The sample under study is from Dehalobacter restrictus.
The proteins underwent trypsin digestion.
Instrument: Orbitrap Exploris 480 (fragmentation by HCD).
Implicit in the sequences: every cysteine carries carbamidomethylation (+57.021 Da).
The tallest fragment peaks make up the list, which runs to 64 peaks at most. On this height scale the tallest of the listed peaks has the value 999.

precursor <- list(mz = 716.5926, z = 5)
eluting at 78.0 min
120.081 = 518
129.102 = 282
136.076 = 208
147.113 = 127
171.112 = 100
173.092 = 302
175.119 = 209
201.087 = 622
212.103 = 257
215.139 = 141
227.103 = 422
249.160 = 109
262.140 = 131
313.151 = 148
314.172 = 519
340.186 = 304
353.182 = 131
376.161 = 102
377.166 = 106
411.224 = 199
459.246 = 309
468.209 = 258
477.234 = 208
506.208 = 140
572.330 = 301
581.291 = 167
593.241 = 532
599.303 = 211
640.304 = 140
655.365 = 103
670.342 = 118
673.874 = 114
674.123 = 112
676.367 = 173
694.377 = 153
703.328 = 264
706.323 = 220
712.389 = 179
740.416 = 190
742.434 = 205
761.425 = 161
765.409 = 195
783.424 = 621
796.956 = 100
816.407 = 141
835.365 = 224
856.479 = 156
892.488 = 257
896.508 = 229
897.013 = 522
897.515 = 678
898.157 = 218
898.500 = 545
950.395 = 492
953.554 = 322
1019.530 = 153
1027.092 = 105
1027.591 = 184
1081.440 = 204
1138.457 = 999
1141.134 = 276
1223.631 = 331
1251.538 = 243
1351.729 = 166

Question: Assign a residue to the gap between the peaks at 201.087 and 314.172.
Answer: The residue matching the gap of 113.085 is leucine or isoleucine (L/I), residue mass 113.084.

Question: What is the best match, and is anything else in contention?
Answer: AELYPEIAPNTVNNFISLIKKGFYNGLIFHR
Est. probability: 0.99

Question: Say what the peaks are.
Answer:
ion	m/z
imm F	120.081
imm Y	136.076
a2	173.092
y1	175.119
b2	201.087
internal-PNT	313.151
b3	314.172
internal-PEI	340.186
internal-NNF	376.161
internal-PEIA	411.224
y3	459.246
b4	477.234
y4	572.330
internal-PNTVNN	640.304
y11 2+	676.367
b6	703.328
y12 2+	740.416
y6	742.434
y13 2+	796.956
b7	816.407
y7	856.479
y15 2+	897.013
y15 2+ 13C	897.515
y23 3+	898.157
y16 2+	953.554
y17 2+	1027.092
y17 2+ 13C	1027.591
y19 2+	1141.134
y10	1223.631
y11	1351.729
Likely co-fragmented peptide: ELQDIIAILGMDELSEDDK [z=3] - y1 147.113, y2 262.140, y3 377.166, y4 506.208, y5 593.241, b5 599.303, y6 706.323, b6 712.389, b7 783.424, y7 835.365, b8 896.508, y8 950.395, y9 1081.440, y10 1138.457, y11 1251.538